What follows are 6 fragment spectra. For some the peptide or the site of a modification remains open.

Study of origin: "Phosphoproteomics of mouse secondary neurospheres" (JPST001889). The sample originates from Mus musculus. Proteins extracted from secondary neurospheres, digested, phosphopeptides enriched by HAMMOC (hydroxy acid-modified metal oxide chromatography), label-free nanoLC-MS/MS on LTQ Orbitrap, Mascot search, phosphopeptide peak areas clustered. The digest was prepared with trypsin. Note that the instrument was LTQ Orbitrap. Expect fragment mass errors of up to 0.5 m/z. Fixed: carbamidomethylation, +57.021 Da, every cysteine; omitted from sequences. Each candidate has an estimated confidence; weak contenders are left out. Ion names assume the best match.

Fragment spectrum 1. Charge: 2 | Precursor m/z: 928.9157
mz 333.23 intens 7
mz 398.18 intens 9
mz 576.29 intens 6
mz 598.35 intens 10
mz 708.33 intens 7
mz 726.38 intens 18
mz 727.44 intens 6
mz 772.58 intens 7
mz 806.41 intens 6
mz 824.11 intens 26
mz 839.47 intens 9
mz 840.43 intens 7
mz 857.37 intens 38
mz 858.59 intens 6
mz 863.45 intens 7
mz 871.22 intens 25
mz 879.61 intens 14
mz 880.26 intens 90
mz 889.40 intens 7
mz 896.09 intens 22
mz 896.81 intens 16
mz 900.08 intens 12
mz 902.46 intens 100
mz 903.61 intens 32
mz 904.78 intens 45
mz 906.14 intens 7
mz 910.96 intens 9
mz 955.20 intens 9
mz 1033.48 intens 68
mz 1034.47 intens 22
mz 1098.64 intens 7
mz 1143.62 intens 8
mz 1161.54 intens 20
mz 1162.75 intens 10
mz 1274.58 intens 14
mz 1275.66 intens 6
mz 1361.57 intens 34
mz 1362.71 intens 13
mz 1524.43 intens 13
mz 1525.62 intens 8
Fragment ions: 333.23 = y2 +WK, 576.29 = y4 +QD, 902.46 = y7 +PTQ, 1033.48 = y8 +M, 1161.54 = y9 +Q, 1274.58 = y10 +L, 1361.57 = y11 +S, 824.11 = b7, 955.20 = b8 +M, 1524.43 = b13, 1143.62 = y9-H2O, 772.58 = y13-H3PO4^2, 398.18 = b4-H3PO4, 598.35 = b6-H3PO4, 726.38 = b7-H3PO4, 806.41 = b7-H2O, 857.37 = b8-H3PO4, 880.26 = prec-H3PO4^2, 727.44 = b7-H3PO4 isotope, 903.61 = y7 isotope, 1275.66 = y10 isotope, 1362.71 = y11 isotope, 1525.62 = b13 isotope
Call: SQS[+79.9663]LSLQMPTQQDWK 55% / S[+79.9663]QSLSLQMPTQQDWK 45%
Positional isomers that this scan does not fully resolve.

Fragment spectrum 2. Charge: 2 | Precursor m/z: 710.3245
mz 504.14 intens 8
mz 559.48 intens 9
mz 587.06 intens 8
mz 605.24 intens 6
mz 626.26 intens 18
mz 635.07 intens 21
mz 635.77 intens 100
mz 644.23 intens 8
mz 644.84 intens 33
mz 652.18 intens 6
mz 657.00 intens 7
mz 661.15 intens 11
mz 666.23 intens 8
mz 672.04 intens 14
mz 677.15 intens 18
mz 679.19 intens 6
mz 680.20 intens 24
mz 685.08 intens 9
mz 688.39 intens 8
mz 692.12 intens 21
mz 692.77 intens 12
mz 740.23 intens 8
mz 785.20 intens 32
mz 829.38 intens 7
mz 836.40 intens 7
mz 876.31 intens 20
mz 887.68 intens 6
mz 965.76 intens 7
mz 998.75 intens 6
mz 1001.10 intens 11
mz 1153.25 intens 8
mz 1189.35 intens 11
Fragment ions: 635.07 = y6, 876.31 = y8 +LQ, 657.00 = b5, 785.20 = b6 +Q, 1001.10 = b8 +SE, 1189.35 = b10 +TS, 661.15 = prec-H3PO4^2
Call: TQS[+79.9663]FLQSETSVI 60% / T[+79.9663]QSFLQSETSVI 25% / another sequence or form 15%
Positional isomers that this scan does not fully resolve.

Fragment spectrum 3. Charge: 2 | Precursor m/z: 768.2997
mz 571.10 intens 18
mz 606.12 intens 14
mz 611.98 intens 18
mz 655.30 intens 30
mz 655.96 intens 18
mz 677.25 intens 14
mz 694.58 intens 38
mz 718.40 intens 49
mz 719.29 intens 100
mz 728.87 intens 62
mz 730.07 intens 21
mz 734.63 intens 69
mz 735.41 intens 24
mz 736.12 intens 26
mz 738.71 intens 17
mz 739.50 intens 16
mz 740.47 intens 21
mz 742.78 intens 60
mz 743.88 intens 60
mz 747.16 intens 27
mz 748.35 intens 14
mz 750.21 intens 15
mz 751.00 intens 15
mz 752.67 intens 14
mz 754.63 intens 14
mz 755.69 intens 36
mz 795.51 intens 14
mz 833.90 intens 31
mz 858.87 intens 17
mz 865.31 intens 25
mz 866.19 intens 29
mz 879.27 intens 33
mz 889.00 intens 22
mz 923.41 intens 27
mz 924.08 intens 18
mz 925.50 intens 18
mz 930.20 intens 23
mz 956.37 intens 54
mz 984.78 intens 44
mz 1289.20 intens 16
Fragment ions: 606.12 = y5, 677.25 = y6 +A, 930.20 = b8, 719.29 = prec-H3PO4^2
Call: IVS[+79.9663]AQS[+79.9663]LAEDDVE 90%

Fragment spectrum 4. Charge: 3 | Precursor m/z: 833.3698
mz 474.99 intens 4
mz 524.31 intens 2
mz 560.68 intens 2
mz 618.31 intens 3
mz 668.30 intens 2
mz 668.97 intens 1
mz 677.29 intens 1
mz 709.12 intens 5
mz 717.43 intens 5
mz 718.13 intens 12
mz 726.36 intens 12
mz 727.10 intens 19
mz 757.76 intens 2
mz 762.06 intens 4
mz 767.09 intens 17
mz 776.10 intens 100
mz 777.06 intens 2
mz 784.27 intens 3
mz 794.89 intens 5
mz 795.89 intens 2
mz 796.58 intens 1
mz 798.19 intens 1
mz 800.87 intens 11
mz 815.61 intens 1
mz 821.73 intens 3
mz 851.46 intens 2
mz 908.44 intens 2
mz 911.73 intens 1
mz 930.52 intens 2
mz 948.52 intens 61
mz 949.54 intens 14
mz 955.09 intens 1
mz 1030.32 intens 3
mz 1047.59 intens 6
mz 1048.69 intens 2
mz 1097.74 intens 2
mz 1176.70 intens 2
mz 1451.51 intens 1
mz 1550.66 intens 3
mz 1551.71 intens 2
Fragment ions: 851.46 = y9, 948.52 = y10 +P, 474.99 = y10^2, 1047.59 = y11 +V, 524.31 = y11^2, 1176.70 = y12 +E, 908.44 = b8, 618.31 = b11^2 +PDD, 1451.51 = b13 +SE, 726.36 = b13^2, 1550.66 = b14 +V, 776.10 = b14^2, 1097.74 = b21^2, 717.43 = b13-H2O^2, 718.13 = b13-NH3^2, 727.10 = b14-H3PO4^2, 767.09 = b14-H2O^2, 800.87 = prec-H3PO4^3, 949.54 = y10 isotope, 1551.71 = b14 isotope
Call: GKSS[+79.9663]PKENPDDSEVPSSSGIDSAK 70% / GKS[+79.9663]SPKENPDDSEVPSSSGIDSAK 20%
Positional isomers that this scan does not fully resolve.

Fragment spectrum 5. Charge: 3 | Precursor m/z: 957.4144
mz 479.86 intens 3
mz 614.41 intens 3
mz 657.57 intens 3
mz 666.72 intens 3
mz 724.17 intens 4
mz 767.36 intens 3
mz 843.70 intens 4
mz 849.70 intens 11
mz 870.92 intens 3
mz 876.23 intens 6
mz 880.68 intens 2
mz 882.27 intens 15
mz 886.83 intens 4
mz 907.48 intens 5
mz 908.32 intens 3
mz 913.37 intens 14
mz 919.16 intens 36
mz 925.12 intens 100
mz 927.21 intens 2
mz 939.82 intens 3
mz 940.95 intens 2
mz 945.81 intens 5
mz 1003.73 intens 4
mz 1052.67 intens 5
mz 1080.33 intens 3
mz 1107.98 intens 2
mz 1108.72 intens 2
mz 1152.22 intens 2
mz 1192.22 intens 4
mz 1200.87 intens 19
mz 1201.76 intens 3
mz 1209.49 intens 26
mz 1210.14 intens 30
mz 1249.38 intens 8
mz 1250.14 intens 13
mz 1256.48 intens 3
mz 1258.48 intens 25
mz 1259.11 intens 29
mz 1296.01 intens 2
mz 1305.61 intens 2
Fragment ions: 614.41 = y5, 479.86 = y8^2 +TKD, 1052.67 = y17^2, 1210.14 = y20^2 +GEE, 1258.48 = y21^2 +P, 882.27 = y22^3 +K, 767.36 = b7, 913.37 = b23^3, 1107.98 = y18-H2O^2, 1200.87 = y20-H2O^2, 1209.49 = y21-H3PO4^2, 1080.33 = b19-H3PO4^2, 1192.22 = b21-H3PO4^2, 1256.48 = b22-H3PO4^2, 925.12 = prec-H3PO4^3
Call: LLKPGEEPS[+79.9663]EYTDEEDTKDHSKQD 45% / LLKPGEEPSEYT[+79.9663]DEEDTKDHSKQD 20% / LLKPGEEPSEYTDEEDT[+79.9663]KDHSKQD 10% / LLKPGEEPSEYTDEEDTKDHS[+79.9663]KQD 10% / another sequence or form 15%
Positional isomers that this scan does not fully resolve.

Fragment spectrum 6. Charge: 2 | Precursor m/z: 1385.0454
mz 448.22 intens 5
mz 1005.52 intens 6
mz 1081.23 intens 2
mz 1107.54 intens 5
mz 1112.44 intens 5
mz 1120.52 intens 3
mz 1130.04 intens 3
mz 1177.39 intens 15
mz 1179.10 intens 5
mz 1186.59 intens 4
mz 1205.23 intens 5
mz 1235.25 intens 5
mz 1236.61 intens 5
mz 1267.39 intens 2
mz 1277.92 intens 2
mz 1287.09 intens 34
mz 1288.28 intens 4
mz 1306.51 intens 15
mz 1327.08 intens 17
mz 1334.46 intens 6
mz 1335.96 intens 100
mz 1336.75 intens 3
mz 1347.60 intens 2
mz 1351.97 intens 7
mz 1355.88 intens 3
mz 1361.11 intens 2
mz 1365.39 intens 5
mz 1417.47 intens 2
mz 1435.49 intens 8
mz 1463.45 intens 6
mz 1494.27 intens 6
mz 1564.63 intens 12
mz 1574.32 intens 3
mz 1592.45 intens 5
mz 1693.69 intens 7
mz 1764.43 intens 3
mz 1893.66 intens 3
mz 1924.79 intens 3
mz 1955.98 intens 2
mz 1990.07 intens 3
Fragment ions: 448.22 = y4, 1005.52 = y9, 1120.52 = y10 +D, 1306.51 = y12 +EG, 1564.63 = y14 +EE, 1693.69 = y15 +E, 1179.10 = y20^2, 1334.46 = b11, 1463.45 = b12 +E, 1592.45 = b13 +E, 1764.43 = b15 +GD, 1893.66 = b16 +E, 1417.47 = y13-H2O, 1130.04 = y20-H3PO4^2, 1186.59 = y21-H3PO4^2, 1107.54 = b10-H3PO4, 1236.61 = b11-H3PO4, 1365.39 = b12-H3PO4, 1924.79 = b17-H3PO4, 1177.39 = y11 or a10, 1335.96 = prec-H3PO4^2
Call: ALDIS[+79.9663]LSS[+79.9663]EEEEEGDEEEAVAETK 45% / ALDIS[+79.9663]LS[+79.9663]SEEEEEGDEEEAVAETK 40% / ALDISLS[+79.9663]S[+79.9663]EEEEEGDEEEAVAETK 15%
Positional isomers that this scan does not fully resolve.